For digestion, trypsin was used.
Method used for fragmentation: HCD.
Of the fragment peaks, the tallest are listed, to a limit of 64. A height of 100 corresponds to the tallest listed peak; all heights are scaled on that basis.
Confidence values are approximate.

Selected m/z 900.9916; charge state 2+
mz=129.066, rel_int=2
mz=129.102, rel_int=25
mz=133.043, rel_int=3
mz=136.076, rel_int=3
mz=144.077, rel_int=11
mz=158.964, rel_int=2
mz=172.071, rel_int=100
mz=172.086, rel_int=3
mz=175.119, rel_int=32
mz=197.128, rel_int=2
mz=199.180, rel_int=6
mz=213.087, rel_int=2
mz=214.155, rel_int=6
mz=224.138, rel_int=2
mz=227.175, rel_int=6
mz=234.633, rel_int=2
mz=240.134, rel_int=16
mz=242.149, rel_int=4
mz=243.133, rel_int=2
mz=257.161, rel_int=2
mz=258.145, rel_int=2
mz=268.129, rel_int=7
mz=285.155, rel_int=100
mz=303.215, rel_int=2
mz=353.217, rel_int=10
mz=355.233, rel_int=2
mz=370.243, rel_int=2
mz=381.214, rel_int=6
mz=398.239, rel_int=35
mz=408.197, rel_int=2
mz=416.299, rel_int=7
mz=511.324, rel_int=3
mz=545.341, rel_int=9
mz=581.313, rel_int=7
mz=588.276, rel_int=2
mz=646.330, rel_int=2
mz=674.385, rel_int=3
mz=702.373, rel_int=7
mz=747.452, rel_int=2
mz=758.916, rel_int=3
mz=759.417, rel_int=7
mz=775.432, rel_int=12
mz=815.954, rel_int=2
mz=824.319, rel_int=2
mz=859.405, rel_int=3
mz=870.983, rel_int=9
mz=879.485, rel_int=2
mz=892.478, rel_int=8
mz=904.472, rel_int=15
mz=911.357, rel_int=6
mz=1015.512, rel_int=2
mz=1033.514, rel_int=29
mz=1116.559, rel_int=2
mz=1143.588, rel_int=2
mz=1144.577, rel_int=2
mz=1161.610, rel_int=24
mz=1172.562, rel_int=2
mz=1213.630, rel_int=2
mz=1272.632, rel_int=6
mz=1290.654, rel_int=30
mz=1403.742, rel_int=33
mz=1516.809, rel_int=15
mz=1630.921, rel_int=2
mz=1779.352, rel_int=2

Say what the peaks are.
y1 +R at 175.119; y2 +K at 303.215; y3 +L at 416.299; y4 +E at 545.341; y5 +E at 674.385; y6 +T at 775.432; y7 +E at 904.472; y8 +E at 1033.514; y9 +K at 1161.610; y9(2+) at 581.313; y10 +E at 1290.654; y11 +L at 1403.742; y11(2+) at 702.373; y12 +I at 1516.809; y12(2+) at 758.916; b1 +[Carbamyl]-Q at 172.071; b2 +I at 285.155; b3 +I at 398.239; b4 +L at 511.324; y8-H2O at 1015.512; y9-H2O at 1143.588; y9-NH3 at 1144.577; y10-H2O at 1272.632; b2-NH3 at 268.129; b3-NH3 at 381.214; b7-H2O at 879.485; a1 at 144.077; a2 at 257.161; a3 at 370.243; prec-NH3(2+) at 892.478; internal II-CO at 199.180; internal II at 227.175; internal EK-H2O at 240.134; internal LE at 243.133; internal EK at 258.145

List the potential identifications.
[Carbamyl]-QIILEKEETEELKR
Probability: 0.99

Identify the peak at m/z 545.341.
m/z 545.341 is y4: the last 4 residues (ELKR), charge 1+.